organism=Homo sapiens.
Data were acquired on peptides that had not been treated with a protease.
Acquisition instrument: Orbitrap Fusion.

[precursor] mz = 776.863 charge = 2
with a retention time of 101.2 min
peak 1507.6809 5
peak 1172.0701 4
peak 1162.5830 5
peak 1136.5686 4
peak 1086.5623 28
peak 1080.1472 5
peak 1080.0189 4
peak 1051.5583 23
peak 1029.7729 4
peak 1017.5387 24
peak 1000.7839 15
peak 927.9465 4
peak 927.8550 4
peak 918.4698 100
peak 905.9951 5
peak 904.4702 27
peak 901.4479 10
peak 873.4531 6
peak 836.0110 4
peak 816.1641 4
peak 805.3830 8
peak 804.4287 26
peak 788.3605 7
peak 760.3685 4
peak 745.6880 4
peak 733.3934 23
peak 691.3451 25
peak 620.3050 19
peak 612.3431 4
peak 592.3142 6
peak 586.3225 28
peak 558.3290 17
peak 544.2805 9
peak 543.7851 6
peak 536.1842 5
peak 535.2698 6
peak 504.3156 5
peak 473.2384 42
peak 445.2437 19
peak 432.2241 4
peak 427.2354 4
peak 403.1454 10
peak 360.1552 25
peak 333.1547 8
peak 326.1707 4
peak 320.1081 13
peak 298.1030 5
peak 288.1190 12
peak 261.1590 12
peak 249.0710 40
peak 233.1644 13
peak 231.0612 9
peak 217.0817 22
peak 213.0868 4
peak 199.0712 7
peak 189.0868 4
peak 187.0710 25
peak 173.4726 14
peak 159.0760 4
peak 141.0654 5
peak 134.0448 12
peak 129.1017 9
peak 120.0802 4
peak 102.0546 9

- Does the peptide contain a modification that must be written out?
  No, none.

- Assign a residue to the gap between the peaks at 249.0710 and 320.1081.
  The residue mass of alanine (A) is 71.0371, which matches the gap of 71.0371.

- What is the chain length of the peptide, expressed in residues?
  A total of 14 residues.

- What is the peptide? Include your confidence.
  IPDFIFANVSEADD, near certain, 99%

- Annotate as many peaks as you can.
  b8 (918.47); b4 (473.24); y2 (249.07); b5 (586.32); b10-H2O (1086.56); b7 (804.43); int PDF (360.16); int PDFIFA (691.35); int AD (187.07); b9 (1017.54); b6 (733.39); int SE (217.08); int PDFIF (620.31); a4 (445.24); a5 (558.33); int FI-CO (233.16); y3 (320.11); y1 (134.04); int FI (261.16); int SEA (288.12); b8-NH3 (901.45); int SEAD (403.15); y2-H2O (231.06); E immonium (102.05); int FAN (333.15); int SE-H2O (199.07); y5 (536.18); int PD (213.09); int AD-CO (159.08); int SE-CO (189.09); int FANV (432.22); F immonium (120.08); b3 (326.17)

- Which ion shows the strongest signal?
  The peak at m/z 918.4698 belongs to b8, i.e. the first 8 residues (IPDFIFAN), charge 1+.

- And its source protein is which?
  C-X-C chemokine receptor type 4 (CXCR4, P61073), residues 169 to 182.